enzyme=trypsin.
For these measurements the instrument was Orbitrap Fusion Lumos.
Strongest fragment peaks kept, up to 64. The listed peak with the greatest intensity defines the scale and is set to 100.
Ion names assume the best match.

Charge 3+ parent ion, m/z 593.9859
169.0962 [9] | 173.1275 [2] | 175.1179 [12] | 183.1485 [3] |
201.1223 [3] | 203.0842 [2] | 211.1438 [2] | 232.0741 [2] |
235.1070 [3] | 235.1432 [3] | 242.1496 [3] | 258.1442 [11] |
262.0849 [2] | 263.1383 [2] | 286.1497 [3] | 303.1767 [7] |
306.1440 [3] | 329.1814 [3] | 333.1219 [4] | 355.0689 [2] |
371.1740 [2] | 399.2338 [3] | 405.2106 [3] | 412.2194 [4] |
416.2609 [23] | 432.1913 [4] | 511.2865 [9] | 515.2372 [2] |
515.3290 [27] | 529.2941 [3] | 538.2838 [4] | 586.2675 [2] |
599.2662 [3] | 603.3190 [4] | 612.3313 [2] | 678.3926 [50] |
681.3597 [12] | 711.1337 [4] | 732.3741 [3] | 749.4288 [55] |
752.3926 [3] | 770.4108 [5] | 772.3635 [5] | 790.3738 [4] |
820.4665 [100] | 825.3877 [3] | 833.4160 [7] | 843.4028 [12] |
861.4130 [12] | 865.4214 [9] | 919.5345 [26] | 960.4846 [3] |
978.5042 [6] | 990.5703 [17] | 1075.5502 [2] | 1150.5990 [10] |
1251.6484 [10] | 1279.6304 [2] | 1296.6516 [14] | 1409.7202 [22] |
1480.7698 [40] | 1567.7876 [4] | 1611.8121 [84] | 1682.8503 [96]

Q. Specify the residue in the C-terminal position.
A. That is arginine (R).

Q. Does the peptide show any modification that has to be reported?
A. Yes, namely carbamidomethylation on C8.

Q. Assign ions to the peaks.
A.
  175.1179 y1 +R
  303.1767 y2 +Q
  416.2609 y3 +L
  515.3290 y4 +V
  678.3926 y5 +Y
  749.4288 y6 +A
  820.4665 y7 +A
  919.5345 y8 +V
  990.5703 y9 +A
  1150.5990 y10 +C[+57.0215]
  1251.6484 y11 +T
  258.1442 b3 +SGI
  329.1814 b4 +A
  529.2941 b6 +TV
  790.3738 b8 +TC[+57.0215]
  861.4130 b9 +A
  960.4846 b10 +V
  286.1497 y2-NH3
  399.2338 y3-NH3
  412.2194 b5-H2O
  511.2865 b6-H2O
  612.3313 b7-H2O
  772.3635 b8-H2O
  843.4028 b9-H2O
  833.4160 a9
  173.1275 int(TV-CO)
  201.1223 int(TV)
  232.0741 int(C[+57.0215]A)
  235.1070 int(AY)
  235.1432 int(YV-CO)
  242.1496 int(LQ)
  262.0849 int(TC[+57.0215])
  263.1383 int(YV)
  306.1440 int(AAY)
  333.1219 int(TC[+57.0215]A)
  405.2106 int(VAAY)
  432.1913 int(VTC[+57.0215]A)

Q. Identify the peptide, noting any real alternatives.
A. {"SGIATVTC[+57.0215]AVAAYVLQR": "99%"}

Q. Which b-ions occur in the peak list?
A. b3, b4, b6, b8, b9 and b10.

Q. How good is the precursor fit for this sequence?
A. The calculated m/z equals 593.9856; accordingly, the error equals +0.5 ppm.

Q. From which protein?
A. FAD-binding PCMH-type domain-containing protein (g.35130, A0A1B6GZG4, Cuerna arida), residues 820 to 836.

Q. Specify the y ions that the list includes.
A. y1, y2, y3, y4, y5, y6, y7, y8, y9, y10 and y11.